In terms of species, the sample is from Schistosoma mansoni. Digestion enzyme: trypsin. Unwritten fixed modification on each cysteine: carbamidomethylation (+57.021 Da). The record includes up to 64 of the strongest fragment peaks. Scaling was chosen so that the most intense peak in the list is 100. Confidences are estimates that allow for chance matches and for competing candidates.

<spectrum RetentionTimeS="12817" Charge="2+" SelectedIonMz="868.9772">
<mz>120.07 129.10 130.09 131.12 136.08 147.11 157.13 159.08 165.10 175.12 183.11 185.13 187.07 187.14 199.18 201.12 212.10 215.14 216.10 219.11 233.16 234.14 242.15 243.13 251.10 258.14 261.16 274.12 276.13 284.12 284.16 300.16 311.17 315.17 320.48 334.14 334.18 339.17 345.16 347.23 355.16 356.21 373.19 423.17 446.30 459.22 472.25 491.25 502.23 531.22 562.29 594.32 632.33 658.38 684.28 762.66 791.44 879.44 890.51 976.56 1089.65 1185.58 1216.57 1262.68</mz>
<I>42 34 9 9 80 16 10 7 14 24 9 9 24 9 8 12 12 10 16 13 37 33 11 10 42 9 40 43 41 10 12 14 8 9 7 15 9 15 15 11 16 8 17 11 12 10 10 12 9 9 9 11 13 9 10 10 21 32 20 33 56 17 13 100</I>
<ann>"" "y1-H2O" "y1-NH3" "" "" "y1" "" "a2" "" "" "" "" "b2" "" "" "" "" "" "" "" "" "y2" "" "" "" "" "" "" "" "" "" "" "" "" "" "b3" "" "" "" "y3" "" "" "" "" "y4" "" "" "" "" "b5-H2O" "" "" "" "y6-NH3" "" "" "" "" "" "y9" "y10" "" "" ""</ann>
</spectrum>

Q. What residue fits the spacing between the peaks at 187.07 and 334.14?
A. They sit 147.07 apart, and that matches phenylalanine (F) (residue mass 147.07).

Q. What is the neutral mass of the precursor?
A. That works out to 1735.940 Da: (m/z − 1.00728) × 2.

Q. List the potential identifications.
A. DAFQSVLSTIQTVLSK
Reliability: 0.99